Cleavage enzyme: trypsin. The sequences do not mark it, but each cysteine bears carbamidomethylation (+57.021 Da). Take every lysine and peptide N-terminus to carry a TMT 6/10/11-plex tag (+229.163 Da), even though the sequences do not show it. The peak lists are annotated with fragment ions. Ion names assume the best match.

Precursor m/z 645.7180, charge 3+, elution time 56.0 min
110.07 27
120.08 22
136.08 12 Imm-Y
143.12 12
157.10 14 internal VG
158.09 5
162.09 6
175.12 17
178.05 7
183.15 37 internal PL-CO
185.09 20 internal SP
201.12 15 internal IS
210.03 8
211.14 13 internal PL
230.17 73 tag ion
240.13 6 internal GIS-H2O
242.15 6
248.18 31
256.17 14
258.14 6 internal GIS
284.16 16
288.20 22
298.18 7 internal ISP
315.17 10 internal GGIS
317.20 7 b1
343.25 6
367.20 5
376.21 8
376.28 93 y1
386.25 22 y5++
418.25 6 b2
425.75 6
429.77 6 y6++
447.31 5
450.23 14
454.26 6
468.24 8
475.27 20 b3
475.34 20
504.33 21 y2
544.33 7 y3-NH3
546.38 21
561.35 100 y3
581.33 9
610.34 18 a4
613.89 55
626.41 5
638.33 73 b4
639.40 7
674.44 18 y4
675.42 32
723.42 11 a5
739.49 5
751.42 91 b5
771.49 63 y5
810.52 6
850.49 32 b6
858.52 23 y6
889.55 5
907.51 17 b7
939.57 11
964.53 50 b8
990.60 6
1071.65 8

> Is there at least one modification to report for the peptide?
Negative.

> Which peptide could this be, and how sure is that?
#1 STGYLVGGISPLGQK (99%)